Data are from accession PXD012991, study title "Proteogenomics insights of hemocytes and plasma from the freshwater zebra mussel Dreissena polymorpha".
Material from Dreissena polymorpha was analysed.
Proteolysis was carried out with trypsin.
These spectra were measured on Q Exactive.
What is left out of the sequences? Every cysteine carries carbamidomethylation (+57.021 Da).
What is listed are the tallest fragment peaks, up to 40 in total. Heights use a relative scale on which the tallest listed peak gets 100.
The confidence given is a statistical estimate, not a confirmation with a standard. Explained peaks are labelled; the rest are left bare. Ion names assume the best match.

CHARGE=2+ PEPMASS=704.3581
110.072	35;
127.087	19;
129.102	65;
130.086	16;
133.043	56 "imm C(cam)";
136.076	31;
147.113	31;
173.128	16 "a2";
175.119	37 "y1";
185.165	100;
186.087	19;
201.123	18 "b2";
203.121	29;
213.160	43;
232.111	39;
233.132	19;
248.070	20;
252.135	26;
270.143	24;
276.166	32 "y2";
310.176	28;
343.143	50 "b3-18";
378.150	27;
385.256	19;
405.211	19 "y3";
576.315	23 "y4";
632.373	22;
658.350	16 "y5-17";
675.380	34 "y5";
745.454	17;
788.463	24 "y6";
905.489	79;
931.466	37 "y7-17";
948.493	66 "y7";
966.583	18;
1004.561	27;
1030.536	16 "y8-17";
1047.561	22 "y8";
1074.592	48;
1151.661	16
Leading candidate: ISCVCIVK(+43.01)ETR
Conf.: 0.90
Mods: carbamylation on K8; Formula: C57H102N18O19S2; Bonds covered: 9 of 10; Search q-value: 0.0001; Measured neutral mass: 1406.702 Da; Residues whose order the peaks leave open: I1-S2